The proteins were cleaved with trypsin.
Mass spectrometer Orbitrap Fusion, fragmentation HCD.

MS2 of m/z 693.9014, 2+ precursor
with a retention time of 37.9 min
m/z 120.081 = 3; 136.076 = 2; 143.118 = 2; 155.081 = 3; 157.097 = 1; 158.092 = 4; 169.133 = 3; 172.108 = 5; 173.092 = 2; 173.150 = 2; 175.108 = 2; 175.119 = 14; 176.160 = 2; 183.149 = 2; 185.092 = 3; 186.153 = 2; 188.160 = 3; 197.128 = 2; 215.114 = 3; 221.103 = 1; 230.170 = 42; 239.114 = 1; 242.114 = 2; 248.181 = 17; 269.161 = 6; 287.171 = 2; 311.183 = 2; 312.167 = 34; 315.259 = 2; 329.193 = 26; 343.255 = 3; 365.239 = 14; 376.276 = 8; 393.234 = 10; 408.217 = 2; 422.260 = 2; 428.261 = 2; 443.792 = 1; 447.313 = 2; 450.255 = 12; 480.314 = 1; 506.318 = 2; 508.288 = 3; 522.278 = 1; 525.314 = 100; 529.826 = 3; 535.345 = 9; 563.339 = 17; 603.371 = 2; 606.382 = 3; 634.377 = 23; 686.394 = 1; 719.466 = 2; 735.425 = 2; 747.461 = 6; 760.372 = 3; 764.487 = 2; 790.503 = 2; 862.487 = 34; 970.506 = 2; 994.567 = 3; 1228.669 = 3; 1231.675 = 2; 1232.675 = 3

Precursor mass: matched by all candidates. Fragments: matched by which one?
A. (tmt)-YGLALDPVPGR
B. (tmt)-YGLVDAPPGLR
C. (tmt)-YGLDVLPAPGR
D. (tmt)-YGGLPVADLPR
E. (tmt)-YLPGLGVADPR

The answer is A. b and y ions matched in the spectrum: 11 for A, 5 for B, 6 for C, 4 for D and 5 for E.

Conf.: confident
Assignments: 136.076 = imm Y, 155.081 = int PG, 158.092 = y1-NH3, 169.133 = int PV-CO, 175.119 = y1, 197.128 = int PV, 215.114 = y2-NH3, 230.170 = cleaved tag, 311.183 = y3-H2O, 312.167 = y3-NH3, 329.193 = y3, 365.239 = a1, 393.234 = b1, 422.260 = a2, 428.261 = y4, 450.255 = b2, 508.288 = y5-NH3, 525.314 = y5, 535.345 = a3, 563.339 = b3, 606.382 = a4, 634.377 = b4, 719.466 = a5, 747.461 = b5, 862.487 = b6, 994.567 = y10